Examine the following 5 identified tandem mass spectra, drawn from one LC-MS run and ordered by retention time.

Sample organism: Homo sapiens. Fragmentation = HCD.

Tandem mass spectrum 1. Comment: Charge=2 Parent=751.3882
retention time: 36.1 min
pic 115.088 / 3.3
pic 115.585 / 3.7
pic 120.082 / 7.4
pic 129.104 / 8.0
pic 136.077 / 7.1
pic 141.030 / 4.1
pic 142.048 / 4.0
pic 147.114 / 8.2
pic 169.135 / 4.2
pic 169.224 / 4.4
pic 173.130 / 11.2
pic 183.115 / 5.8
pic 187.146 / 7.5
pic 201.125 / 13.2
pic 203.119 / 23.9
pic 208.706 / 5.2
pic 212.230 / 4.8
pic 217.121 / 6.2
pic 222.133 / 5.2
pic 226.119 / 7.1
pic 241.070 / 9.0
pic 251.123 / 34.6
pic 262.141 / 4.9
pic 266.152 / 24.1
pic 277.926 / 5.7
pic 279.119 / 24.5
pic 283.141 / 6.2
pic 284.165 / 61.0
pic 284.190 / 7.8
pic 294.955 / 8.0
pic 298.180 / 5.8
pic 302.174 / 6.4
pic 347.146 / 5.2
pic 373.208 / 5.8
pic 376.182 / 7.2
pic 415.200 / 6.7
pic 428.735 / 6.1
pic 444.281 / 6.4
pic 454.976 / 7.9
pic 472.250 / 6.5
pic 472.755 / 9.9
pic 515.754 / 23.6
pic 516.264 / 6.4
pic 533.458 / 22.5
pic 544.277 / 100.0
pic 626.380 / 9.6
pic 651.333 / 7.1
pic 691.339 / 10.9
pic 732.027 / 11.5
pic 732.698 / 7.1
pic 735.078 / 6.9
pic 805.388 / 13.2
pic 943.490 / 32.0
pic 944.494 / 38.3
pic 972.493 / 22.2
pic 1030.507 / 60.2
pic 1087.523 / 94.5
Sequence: VTTLGPQNFPANDK
Confidence in the match: 0.90
Theoretical neutral mass: 1500.7573 Da
Mass error: +3.1 ppm
Cleavages seen: 10 of 13
Protein match: DnaJ homolog subfamily C member 10 (DNAJC10, Q8IXB1)
Location: 455-468
Assigned peaks:
pic 115.088 / 3.3 (unknown)
pic 115.585 / 3.7 (unknown)
pic 120.082 / 7.4 (imm. F)
pic 129.104 / 8.0 (y1-H2O)
pic 136.077 / 7.1 (unknown)
pic 141.030 / 4.1 (unknown)
pic 142.048 / 4.0 (unknown)
pic 147.114 / 8.2 (y1)
pic 169.135 / 4.2 (unknown)
pic 169.224 / 4.4 (unknown)
pic 173.130 / 11.2 (a2)
pic 183.115 / 5.8 (b2-H2O)
pic 187.146 / 7.5 (unknown)
pic 201.125 / 13.2 (b2)
pic 203.119 / 23.9 (unknown)
pic 208.706 / 5.2 (unknown)
pic 212.230 / 4.8 (unknown)
pic 217.121 / 6.2 (unknown)
pic 222.133 / 5.2 (unknown)
pic 226.119 / 7.1 (PQ internal)
pic 241.070 / 9.0 (unknown)
pic 251.123 / 34.6 (unknown)
pic 262.141 / 4.9 (y2)
pic 266.152 / 24.1 (unknown)
pic 277.926 / 5.7 (unknown)
pic 279.119 / 24.5 (unknown)
pic 283.141 / 6.2 (GPQ internal)
pic 284.165 / 61.0 (b3-H2O)
pic 284.190 / 7.8 (unknown)
pic 294.955 / 8.0 (unknown)
pic 298.180 / 5.8 (unknown)
pic 302.174 / 6.4 (b3)
pic 347.146 / 5.2 (unknown)
pic 373.208 / 5.8 (TTLG internal)
pic 376.182 / 7.2 (y3)
pic 415.200 / 6.7 (unknown)
pic 428.735 / 6.1 (unknown)
pic 444.281 / 6.4 (unknown)
pic 454.976 / 7.9 (unknown)
pic 472.250 / 6.5 (unknown)
pic 472.755 / 9.9 (unknown)
pic 515.754 / 23.6 (y9++)
pic 516.264 / 6.4 (unknown)
pic 533.458 / 22.5 (unknown)
pic 544.277 / 100.0 (y5)
pic 626.380 / 9.6 (unknown)
pic 651.333 / 7.1 (y12++)
pic 691.339 / 10.9 (y6)
pic 732.027 / 11.5 (unknown)
pic 732.698 / 7.1 (unknown)
pic 735.078 / 6.9 (unknown)
pic 805.388 / 13.2 (y7)
pic 943.490 / 32.0 (unknown)
pic 944.494 / 38.3 (unknown)
pic 972.493 / 22.2 (unknown)
pic 1030.507 / 60.2 (y9)
pic 1087.523 / 94.5 (y10)

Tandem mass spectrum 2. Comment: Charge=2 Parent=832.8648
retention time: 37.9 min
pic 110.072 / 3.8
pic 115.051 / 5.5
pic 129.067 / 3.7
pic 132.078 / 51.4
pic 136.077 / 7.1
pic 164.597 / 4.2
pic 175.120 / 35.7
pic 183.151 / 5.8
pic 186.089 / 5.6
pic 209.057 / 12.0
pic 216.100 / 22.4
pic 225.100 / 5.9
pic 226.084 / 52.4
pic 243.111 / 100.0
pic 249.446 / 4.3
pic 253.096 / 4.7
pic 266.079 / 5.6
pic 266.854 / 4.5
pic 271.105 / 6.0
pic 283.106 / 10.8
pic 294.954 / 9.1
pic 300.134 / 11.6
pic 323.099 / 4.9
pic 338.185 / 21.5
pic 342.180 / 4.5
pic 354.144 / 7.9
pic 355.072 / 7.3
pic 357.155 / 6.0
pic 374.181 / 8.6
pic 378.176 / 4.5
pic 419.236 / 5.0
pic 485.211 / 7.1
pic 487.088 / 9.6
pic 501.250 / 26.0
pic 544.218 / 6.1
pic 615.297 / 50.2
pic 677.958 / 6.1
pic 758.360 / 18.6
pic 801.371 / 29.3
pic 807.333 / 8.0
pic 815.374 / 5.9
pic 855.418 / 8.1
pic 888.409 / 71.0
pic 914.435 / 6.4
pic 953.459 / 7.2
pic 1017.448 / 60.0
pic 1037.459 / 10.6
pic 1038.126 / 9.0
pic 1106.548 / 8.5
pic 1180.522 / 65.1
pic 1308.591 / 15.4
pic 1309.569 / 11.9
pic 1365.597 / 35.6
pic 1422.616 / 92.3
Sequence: NQGGQYESWNYYR
Confidence in the match: 0.99
Theoretical neutral mass: 1663.7015 Da
Mass error: +8.1 ppm
Cleavages seen: 11 of 12
Protein match: DnaJ homolog subfamily C member 10 (DNAJC10, Q8IXB1)
Location: 107-119
Assigned peaks:
pic 110.072 / 3.8 (unknown)
pic 115.051 / 5.5 (GG internal)
pic 129.067 / 3.7 (unknown)
pic 132.078 / 51.4 (unknown)
pic 136.077 / 7.1 (imm. Y)
pic 164.597 / 4.2 (unknown)
pic 175.120 / 35.7 (y1)
pic 183.151 / 5.8 (unknown)
pic 186.089 / 5.6 (QG internal)
pic 209.057 / 12.0 (unknown)
pic 216.100 / 22.4 (unknown)
pic 225.100 / 5.9 (b2-H2O)
pic 226.084 / 52.4 (b2-NH3)
pic 243.111 / 100.0 (b2)
pic 249.446 / 4.3 (unknown)
pic 253.096 / 4.7 (unknown)
pic 266.079 / 5.6 (unknown)
pic 266.854 / 4.5 (unknown)
pic 271.105 / 6.0 (unknown)
pic 283.106 / 10.8 (b3-NH3)
pic 294.954 / 9.1 (unknown)
pic 300.134 / 11.6 (b3)
pic 323.099 / 4.9 (unknown)
pic 338.185 / 21.5 (y2)
pic 342.180 / 4.5 (unknown)
pic 354.144 / 7.9 (unknown)
pic 355.072 / 7.3 (unknown)
pic 357.155 / 6.0 (b4)
pic 374.181 / 8.6 (unknown)
pic 378.176 / 4.5 (unknown)
pic 419.236 / 5.0 (unknown)
pic 485.211 / 7.1 (b5)
pic 487.088 / 9.6 (unknown)
pic 501.250 / 26.0 (y3)
pic 544.218 / 6.1 (unknown)
pic 615.297 / 50.2 (y4)
pic 677.958 / 6.1 (unknown)
pic 758.360 / 18.6 (unknown)
pic 801.371 / 29.3 (y5)
pic 807.333 / 8.0 (unknown)
pic 815.374 / 5.9 (unknown)
pic 855.418 / 8.1 (unknown)
pic 888.409 / 71.0 (y6)
pic 914.435 / 6.4 (unknown)
pic 953.459 / 7.2 (unknown)
pic 1017.448 / 60.0 (y7)
pic 1037.459 / 10.6 (unknown)
pic 1038.126 / 9.0 (unknown)
pic 1106.548 / 8.5 (unknown)
pic 1180.522 / 65.1 (y8)
pic 1308.591 / 15.4 (y9)
pic 1309.569 / 11.9 (unknown)
pic 1365.597 / 35.6 (y10)
pic 1422.616 / 92.3 (y11)

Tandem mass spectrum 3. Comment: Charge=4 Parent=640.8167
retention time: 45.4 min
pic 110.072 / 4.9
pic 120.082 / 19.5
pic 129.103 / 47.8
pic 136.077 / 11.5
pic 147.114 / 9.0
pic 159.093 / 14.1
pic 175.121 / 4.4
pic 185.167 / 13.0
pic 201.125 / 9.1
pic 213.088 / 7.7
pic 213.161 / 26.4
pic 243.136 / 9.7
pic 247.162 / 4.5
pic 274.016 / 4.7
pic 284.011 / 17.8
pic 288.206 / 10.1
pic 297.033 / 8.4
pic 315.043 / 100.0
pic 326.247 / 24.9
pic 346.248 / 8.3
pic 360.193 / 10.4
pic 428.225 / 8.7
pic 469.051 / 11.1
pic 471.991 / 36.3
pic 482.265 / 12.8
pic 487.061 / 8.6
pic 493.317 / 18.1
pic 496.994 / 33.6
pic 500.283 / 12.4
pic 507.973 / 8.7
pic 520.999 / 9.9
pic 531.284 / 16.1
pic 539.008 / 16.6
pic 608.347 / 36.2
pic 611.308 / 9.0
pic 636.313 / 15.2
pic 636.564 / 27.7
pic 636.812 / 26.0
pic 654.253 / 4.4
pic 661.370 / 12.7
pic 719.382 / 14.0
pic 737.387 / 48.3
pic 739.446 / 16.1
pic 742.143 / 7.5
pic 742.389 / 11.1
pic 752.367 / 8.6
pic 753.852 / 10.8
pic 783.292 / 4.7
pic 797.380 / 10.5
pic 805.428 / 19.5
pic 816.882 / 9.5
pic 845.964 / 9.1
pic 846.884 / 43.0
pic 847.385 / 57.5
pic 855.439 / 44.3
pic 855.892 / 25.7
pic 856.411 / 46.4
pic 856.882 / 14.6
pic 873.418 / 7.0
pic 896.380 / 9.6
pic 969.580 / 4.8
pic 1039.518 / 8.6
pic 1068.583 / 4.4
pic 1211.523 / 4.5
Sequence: EEKIEWLESHQDADIEDFKAK
Confidence in the match: 0.90
Theoretical neutral mass: 2559.2129 Da
Mass error: +9.7 ppm
Cleavages seen: 10 of 20
Protein match: Endoplasmic reticulum chaperone BiP (HSPA5, P11021)
Location: 599-619
Assigned peaks:
pic 110.072 / 4.9 (imm. H)
pic 120.082 / 19.5 (imm. F)
pic 129.103 / 47.8 (y1-H2O)
pic 136.077 / 11.5 (unknown)
pic 147.114 / 9.0 (y1)
pic 159.093 / 14.1 (imm. W)
pic 175.121 / 4.4 (unknown)
pic 185.167 / 13.0 (unknown)
pic 201.125 / 9.1 (y2-NH3)
pic 213.088 / 7.7 (unknown)
pic 213.161 / 26.4 (unknown)
pic 243.136 / 9.7 (unknown)
pic 247.162 / 4.5 (y4++)
pic 274.016 / 4.7 (unknown)
pic 284.011 / 17.8 (unknown)
pic 288.206 / 10.1 (unknown)
pic 297.033 / 8.4 (unknown)
pic 315.043 / 100.0 (unknown)
pic 326.247 / 24.9 (unknown)
pic 346.248 / 8.3 (y3)
pic 360.193 / 10.4 (y6-H2O++)
pic 428.225 / 8.7 (unknown)
pic 469.051 / 11.1 (unknown)
pic 471.991 / 36.3 (unknown)
pic 482.265 / 12.8 (b4-H2O)
pic 487.061 / 8.6 (unknown)
pic 493.317 / 18.1 (y4)
pic 496.994 / 33.6 (unknown)
pic 500.283 / 12.4 (b4)
pic 507.973 / 8.7 (unknown)
pic 520.999 / 9.9 (unknown)
pic 531.284 / 16.1 (unknown)
pic 539.008 / 16.6 (unknown)
pic 608.347 / 36.2 (y5)
pic 611.308 / 9.0 (b5-H2O)
pic 636.313 / 15.2 (prec-H2O++++)
pic 636.564 / 27.7 (prec-NH3++++)
pic 636.812 / 26.0 (prec-NH3++++ 13C)
pic 654.253 / 4.4 (unknown)
pic 661.370 / 12.7 (unknown)
pic 719.382 / 14.0 (y6-H2O)
pic 737.387 / 48.3 (y6)
pic 739.446 / 16.1 (unknown)
pic 742.143 / 7.5 (unknown)
pic 742.389 / 11.1 (unknown)
pic 752.367 / 8.6 (y13++)
pic 753.852 / 10.8 (b12-H2O++)
pic 783.292 / 4.7 (unknown)
pic 797.380 / 10.5 (b6-H2O)
pic 805.428 / 19.5 (unknown)
pic 816.882 / 9.5 (y14++)
pic 845.964 / 9.1 (unknown)
pic 846.884 / 43.0 (b14-H2O++)
pic 847.385 / 57.5 (b14-NH3++)
pic 855.439 / 44.3 (unknown)
pic 855.892 / 25.7 (b14++)
pic 856.411 / 46.4 (unknown)
pic 856.882 / 14.6 (unknown)
pic 873.418 / 7.0 (y15++)
pic 896.380 / 9.6 (unknown)
pic 969.580 / 4.8 (unknown)
pic 1039.518 / 8.6 (b8-H2O)
pic 1068.583 / 4.4 (unknown)
pic 1211.523 / 4.5 (unknown)

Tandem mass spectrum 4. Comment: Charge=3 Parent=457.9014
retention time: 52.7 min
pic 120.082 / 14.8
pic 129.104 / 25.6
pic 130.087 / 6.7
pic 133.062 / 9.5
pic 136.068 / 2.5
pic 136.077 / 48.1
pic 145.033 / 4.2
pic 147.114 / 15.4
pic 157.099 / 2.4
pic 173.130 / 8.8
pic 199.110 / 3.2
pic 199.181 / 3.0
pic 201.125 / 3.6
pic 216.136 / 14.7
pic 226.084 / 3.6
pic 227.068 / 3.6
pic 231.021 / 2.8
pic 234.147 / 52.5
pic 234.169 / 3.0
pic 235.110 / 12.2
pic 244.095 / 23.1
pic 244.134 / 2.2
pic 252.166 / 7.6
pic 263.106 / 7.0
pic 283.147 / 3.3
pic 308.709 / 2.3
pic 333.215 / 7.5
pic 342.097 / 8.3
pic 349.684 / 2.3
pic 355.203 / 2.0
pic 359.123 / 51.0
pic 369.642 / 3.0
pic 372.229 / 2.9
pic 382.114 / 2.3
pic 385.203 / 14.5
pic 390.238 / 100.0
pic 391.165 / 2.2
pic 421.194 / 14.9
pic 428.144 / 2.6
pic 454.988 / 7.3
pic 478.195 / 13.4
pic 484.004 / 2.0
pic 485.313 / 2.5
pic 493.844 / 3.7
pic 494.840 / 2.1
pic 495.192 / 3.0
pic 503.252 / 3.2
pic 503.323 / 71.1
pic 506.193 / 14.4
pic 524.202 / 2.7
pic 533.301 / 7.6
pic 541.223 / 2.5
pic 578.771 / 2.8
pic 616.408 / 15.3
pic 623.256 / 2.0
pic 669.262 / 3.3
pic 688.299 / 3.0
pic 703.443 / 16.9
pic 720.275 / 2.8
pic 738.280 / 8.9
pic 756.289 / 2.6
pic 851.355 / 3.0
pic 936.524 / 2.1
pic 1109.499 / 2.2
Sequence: DQDFYSLLGVSK
Confidence in the match: 0.99
Theoretical neutral mass: 1370.6718 Da
Mass error: +7.7 ppm
Cleavages seen: 10 of 11
Protein match: DnaJ homolog subfamily C member 10 (DNAJC10, Q8IXB1)
Location: 33-44
Assigned peaks:
pic 120.082 / 14.8 (imm. F)
pic 129.104 / 25.6 (y1-H2O)
pic 130.087 / 6.7 (y1-NH3)
pic 133.062 / 9.5 (unknown)
pic 136.068 / 2.5 (unknown)
pic 136.077 / 48.1 (imm. Y)
pic 145.033 / 4.2 (unknown)
pic 147.114 / 15.4 (y1)
pic 157.099 / 2.4 (GV internal)
pic 173.130 / 8.8 (SL-CO internal)
pic 199.110 / 3.2 (unknown)
pic 199.181 / 3.0 (unknown)
pic 201.125 / 3.6 (SL internal)
pic 216.136 / 14.7 (y2-H2O)
pic 226.084 / 3.6 (b2-H2O)
pic 227.068 / 3.6 (b2-NH3)
pic 231.021 / 2.8 (unknown)
pic 234.147 / 52.5 (y2)
pic 234.169 / 3.0 (unknown)
pic 235.110 / 12.2 (DF-CO internal)
pic 244.095 / 23.1 (b2)
pic 244.134 / 2.2 (GVS internal)
pic 252.166 / 7.6 (y5++)
pic 263.106 / 7.0 (DF internal)
pic 283.147 / 3.3 (unknown)
pic 308.709 / 2.3 (y6++)
pic 333.215 / 7.5 (y3)
pic 342.097 / 8.3 (b3-NH3)
pic 349.684 / 2.3 (unknown)
pic 355.203 / 2.0 (unknown)
pic 359.123 / 51.0 (b3)
pic 369.642 / 3.0 (unknown)
pic 372.229 / 2.9 (y4-H2O)
pic 382.114 / 2.3 (unknown)
pic 385.203 / 14.5 (unknown)
pic 390.238 / 100.0 (y4)
pic 391.165 / 2.2 (QDF internal)
pic 421.194 / 14.9 (unknown)
pic 428.144 / 2.6 (unknown)
pic 454.988 / 7.3 (unknown)
pic 478.195 / 13.4 (a4)
pic 484.004 / 2.0 (unknown)
pic 485.313 / 2.5 (y5-H2O)
pic 493.844 / 3.7 (unknown)
pic 494.840 / 2.1 (unknown)
pic 495.192 / 3.0 (unknown)
pic 503.252 / 3.2 (unknown)
pic 503.323 / 71.1 (y5)
pic 506.193 / 14.4 (b4)
pic 524.202 / 2.7 (unknown)
pic 533.301 / 7.6 (unknown)
pic 541.223 / 2.5 (unknown)
pic 578.771 / 2.8 (unknown)
pic 616.408 / 15.3 (y6)
pic 623.256 / 2.0 (unknown)
pic 669.262 / 3.3 (b5)
pic 688.299 / 3.0 (unknown)
pic 703.443 / 16.9 (y7)
pic 720.275 / 2.8 (unknown)
pic 738.280 / 8.9 (b6-H2O)
pic 756.289 / 2.6 (b6)
pic 851.355 / 3.0 (unknown)
pic 936.524 / 2.1 (unknown)
pic 1109.499 / 2.2 (unknown)

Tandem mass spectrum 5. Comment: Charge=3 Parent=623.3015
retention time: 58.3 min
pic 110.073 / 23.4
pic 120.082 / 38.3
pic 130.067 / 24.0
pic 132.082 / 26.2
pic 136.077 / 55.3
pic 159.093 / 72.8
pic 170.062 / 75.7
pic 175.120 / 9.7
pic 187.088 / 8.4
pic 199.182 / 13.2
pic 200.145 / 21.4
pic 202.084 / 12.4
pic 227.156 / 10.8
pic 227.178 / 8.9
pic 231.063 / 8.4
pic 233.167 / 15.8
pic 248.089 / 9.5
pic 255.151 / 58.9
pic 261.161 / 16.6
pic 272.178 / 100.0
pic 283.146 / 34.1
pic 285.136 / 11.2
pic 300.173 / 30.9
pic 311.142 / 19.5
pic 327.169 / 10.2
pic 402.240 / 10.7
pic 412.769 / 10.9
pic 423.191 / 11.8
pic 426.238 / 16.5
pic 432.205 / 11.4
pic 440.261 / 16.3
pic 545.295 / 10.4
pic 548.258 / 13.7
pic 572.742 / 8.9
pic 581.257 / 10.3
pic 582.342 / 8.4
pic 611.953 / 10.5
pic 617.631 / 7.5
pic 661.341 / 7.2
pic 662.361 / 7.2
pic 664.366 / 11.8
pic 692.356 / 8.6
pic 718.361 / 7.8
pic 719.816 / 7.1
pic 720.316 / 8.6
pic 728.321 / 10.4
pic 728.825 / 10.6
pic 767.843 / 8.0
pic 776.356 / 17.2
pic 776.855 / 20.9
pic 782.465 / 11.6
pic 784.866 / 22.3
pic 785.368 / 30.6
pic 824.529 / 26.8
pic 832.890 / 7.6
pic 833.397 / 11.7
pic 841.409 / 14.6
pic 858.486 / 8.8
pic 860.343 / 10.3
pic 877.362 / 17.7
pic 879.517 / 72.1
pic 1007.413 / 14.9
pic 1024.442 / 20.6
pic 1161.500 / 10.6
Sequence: WLLFFHFGKNENSND
Confidence in the match: 0.99
Theoretical neutral mass: 1866.8689 Da
Mass error: +7.3 ppm
Cleavages seen: 6 of 14
Protein match: DnaJ homolog subfamily C member 10 (DNAJC10, Q8IXB1)
Location: 367-381
Assigned peaks:
pic 110.073 / 23.4 (imm. H)
pic 120.082 / 38.3 (imm. F)
pic 130.067 / 24.0 (unknown)
pic 132.082 / 26.2 (unknown)
pic 136.077 / 55.3 (unknown)
pic 159.093 / 72.8 (imm. W)
pic 170.062 / 75.7 (unknown)
pic 175.120 / 9.7 (unknown)
pic 187.088 / 8.4 (unknown)
pic 199.182 / 13.2 (unknown)
pic 200.145 / 21.4 (unknown)
pic 202.084 / 12.4 (unknown)
pic 227.156 / 10.8 (unknown)
pic 227.178 / 8.9 (unknown)
pic 231.063 / 8.4 (y2-NH3)
pic 233.167 / 15.8 (unknown)
pic 248.089 / 9.5 (y2)
pic 255.151 / 58.9 (unknown)
pic 261.161 / 16.6 (unknown)
pic 272.178 / 100.0 (a2)
pic 283.146 / 34.1 (unknown)
pic 285.136 / 11.2 (unknown)
pic 300.173 / 30.9 (b2)
pic 311.142 / 19.5 (unknown)
pic 327.169 / 10.2 (unknown)
pic 402.240 / 10.7 (unknown)
pic 412.769 / 10.9 (unknown)
pic 423.191 / 11.8 (unknown)
pic 426.238 / 16.5 (unknown)
pic 432.205 / 11.4 (FFH internal)
pic 440.261 / 16.3 (unknown)
pic 545.295 / 10.4 (LFFH internal)
pic 548.258 / 13.7 (unknown)
pic 572.742 / 8.9 (y10-NH3++)
pic 581.257 / 10.3 (y10++)
pic 582.342 / 8.4 (unknown)
pic 611.953 / 10.5 (unknown)
pic 617.631 / 7.5 (prec-NH3+++)
pic 661.341 / 7.2 (unknown)
pic 662.361 / 7.2 (unknown)
pic 664.366 / 11.8 (unknown)
pic 692.356 / 8.6 (unknown)
pic 718.361 / 7.8 (unknown)
pic 719.816 / 7.1 (y12-NH3++)
pic 720.316 / 8.6 (y12-NH3++ 13C)
pic 728.321 / 10.4 (y12++)
pic 728.825 / 10.6 (y12++ 13C)
pic 767.843 / 8.0 (unknown)
pic 776.356 / 17.2 (y13-NH3++)
pic 776.855 / 20.9 (y13-NH3++ 13C)
pic 782.465 / 11.6 (unknown)
pic 784.866 / 22.3 (y13++)
pic 785.368 / 30.6 (y13++ 13C)
pic 824.529 / 26.8 (unknown)
pic 832.890 / 7.6 (y14-NH3++)
pic 833.397 / 11.7 (y14-NH3++ 13C)
pic 841.409 / 14.6 (y14++)
pic 858.486 / 8.8 (unknown)
pic 860.343 / 10.3 (y8-NH3)
pic 877.362 / 17.7 (unknown)
pic 879.517 / 72.1 (unknown)
pic 1007.413 / 14.9 (y9-NH3)
pic 1024.442 / 20.6 (y9)
pic 1161.500 / 10.6 (y10)